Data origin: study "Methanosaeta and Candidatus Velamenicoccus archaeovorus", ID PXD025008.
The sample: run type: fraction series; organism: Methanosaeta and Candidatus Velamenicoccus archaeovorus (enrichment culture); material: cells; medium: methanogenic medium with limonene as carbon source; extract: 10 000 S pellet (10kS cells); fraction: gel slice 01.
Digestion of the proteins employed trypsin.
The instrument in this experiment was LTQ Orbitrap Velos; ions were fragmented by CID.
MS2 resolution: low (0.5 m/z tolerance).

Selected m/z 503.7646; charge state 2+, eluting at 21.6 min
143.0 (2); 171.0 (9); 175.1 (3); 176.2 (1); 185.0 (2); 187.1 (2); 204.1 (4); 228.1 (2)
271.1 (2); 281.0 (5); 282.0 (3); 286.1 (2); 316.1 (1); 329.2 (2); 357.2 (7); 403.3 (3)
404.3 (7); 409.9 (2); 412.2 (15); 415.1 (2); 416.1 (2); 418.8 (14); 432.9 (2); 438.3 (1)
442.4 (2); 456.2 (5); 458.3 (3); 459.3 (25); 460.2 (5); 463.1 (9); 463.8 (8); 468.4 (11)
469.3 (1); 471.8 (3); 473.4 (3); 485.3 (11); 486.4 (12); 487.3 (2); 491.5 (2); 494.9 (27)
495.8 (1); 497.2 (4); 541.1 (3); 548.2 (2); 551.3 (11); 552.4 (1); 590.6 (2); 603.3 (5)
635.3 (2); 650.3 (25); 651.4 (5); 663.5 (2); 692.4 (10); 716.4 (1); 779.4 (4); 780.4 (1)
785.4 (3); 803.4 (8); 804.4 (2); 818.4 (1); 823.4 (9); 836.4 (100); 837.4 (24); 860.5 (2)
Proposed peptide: AVGEVM(+15.99)SIGK
P(correct): 99%
Other possibilities: n/a
Mods: oxidation on M6 | Calculated mass: 1005.5165 Da | Precursor mass error: -1.8 ppm | Bonds covered: 7 of 9 | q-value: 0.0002
Peak identities:
143.0 (2) [none]; 171.0 (9) [b2]; 175.1 (3) [none]; 176.2 (1) [none]; 185.0 (2) [none]; 187.1 (2) [none]; 204.1 (4) [y2]; 228.1 (2) [none]
271.1 (2) [none]; 281.0 (5) [none]; 282.0 (3) [none]; 286.1 (2) [none]; 316.1 (1) [none]; 329.2 (2) [a4]; 357.2 (7) [b4]; 403.3 (3) [none]
404.3 (7) [y4]; 409.9 (2) [none]; 412.2 (15) [none]; 415.1 (2) [none]; 416.1 (2) [none]; 418.8 (14) [y8++]; 432.9 (2) [none]; 438.3 (1) [none]
442.4 (2) [none]; 456.2 (5) [b5]; 458.3 (3) [none]; 459.3 (25) [y9-H2O++]; 460.2 (5) [none]; 463.1 (9) [none]; 463.8 (8) [none]; 468.4 (11) [y9++]
469.3 (1) [none]; 471.8 (3) [none]; 473.4 (3) [none]; 485.3 (11) [none]; 486.4 (12) [none]; 487.3 (2) [none]; 491.5 (2) [none]; 494.9 (27) [parent-H2O++]
495.8 (1) [none]; 497.2 (4) [none]; 541.1 (3) [none]; 548.2 (2) [none]; 551.3 (11) [y5]; 552.4 (1) [y5 iso1]; 590.6 (2) [none]; 603.3 (5) [b6]
635.3 (2) [none]; 650.3 (25) [y6]; 651.4 (5) [y6 iso1]; 663.5 (2) [none]; 692.4 (10) [none]; 716.4 (1) [none]; 779.4 (4) [y7]; 780.4 (1) [y7 iso1]
785.4 (3) [b8-H2O]; 803.4 (8) [b8]; 804.4 (2) [b8 iso1]; 818.4 (1) [none]; 823.4 (9) [none]; 836.4 (100) [y8]; 837.4 (24) [y8 iso1]; 860.5 (2) [none]